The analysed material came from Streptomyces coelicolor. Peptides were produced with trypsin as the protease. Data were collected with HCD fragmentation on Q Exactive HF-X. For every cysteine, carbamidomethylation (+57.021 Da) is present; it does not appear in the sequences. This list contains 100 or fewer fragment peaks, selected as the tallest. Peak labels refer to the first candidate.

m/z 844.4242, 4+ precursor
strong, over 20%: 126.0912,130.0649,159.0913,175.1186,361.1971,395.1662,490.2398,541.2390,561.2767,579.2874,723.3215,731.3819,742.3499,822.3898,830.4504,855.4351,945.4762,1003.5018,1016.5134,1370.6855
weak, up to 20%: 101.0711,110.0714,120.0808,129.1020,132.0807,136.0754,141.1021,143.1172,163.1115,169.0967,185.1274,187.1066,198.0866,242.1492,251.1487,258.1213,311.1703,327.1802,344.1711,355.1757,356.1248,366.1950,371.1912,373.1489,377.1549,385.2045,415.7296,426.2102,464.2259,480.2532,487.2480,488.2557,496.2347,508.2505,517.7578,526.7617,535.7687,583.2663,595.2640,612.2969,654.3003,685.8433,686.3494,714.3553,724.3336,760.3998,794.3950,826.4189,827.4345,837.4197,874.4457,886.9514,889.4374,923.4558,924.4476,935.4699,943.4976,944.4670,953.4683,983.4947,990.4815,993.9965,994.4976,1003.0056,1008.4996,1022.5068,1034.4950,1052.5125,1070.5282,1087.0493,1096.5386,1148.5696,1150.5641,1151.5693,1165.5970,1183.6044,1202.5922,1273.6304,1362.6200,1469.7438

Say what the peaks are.
- 175.12: y1
- 361.20: y2
- 490.24: y3
- 561.28: y4
- 731.38: y5
- 366.20: y5 2+
- 830.45: y6
- 415.73: y6 2+
- 945.48: y7
- 1016.51: y8
- 1202.59: y9
- 1273.63: y10
- 1370.69: y11
- 685.84: y11 2+
- 1469.74: y12
- 1096.54: y19 2+
- 395.17: b3
- 198.09: b3 2+
- 508.25: b4
- 579.29: b5
- 742.35: b6
- 855.44: b7
- 983.49: b8
- 1070.53: b9
- 535.77: b9 2+
- 1183.60: b10
- 889.44: b16 2+
- 953.47: b17 2+
- 1003.01: b18 2+
- 1087.05: b20 2+
- 344.17: y2-NH3
- 714.36: y5-NH3
- 924.45: y15-H2O 2+
- 377.15: b3-H2O
- 724.33: b6-H2O
- 837.42: b7-H2O
- 1052.51: b9-H2O
- 526.76: b9-H2O 2+
- 1165.60: b10-H2O
- 944.47: b17-H2O 2+
- 994.00: b18-H2O 2+
- 480.25: a4
- 827.43: a7
- 141.10: PA-CO internal
- 169.10: PA internal
- 185.13: LA internal
- 242.15: IQ internal
- 251.15: HL internal
- 258.12: AW internal
- 355.18: PAW internal
- 371.19: K[Acetyl]AE internal
- 373.15: WAD internal
- 385.20: DVK[Acetyl] internal
- 426.21: PAWA internal
- 464.23: PAASH internal
- 496.23: HMQV internal
- 541.24: PAWAD internal
- 595.26: PAASHM internal
- 101.07: immonium Q
- 110.07: immonium H
- 126.09: immonium K(ac)-NH3
- 136.08: immonium Y
- 143.12: immonium K(ac)
- 159.09: immonium W
- 686.35: y11 2+ M+1
- 994.50: b18-H2O 2+ M+1
- 1003.50: b18 2+ M+1

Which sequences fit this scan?
EQHLAYIQSLPAASHMQVPAWADVK[Acetyl]AEWR
P(correct): 99%